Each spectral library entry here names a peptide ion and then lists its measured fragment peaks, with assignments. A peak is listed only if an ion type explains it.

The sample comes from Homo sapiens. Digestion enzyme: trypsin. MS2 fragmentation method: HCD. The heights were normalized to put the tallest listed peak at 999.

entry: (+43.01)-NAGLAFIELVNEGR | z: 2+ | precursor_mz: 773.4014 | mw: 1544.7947
#m/z | Relative | ion
229.09 | 261 | b2
232.14 | 130 | y2
242.15 | 65 | int AGL
268.10 | 39 | b3-H2O
269.09 | 91 | b3-NH3
286.11 | 999 | b3
313.19 | 37 | int AGLA
361.18 | 43 | y3
371.20 | 94 | a4
382.17 | 65 | b4-NH3
399.20 | 598 | b4
453.21 | 58 | b5-NH3
470.23 | 518 | b5
475.22 | 238 | y4
574.29 | 202 | y5
617.30 | 117 | b6
687.38 | 247 | y6
730.39 | 52 | b7
798.41 | 38 | y7-H2O
799.39 | 33 | y7-NH3
816.42 | 521 | y7
929.50 | 564 | y8
1076.57 | 779 | y9
1147.61 | 762 | y10
1260.69 | 63 | y11
1317.72 | 79 | y12
1388.76 | 41 | y13
Confidence in the match: very strong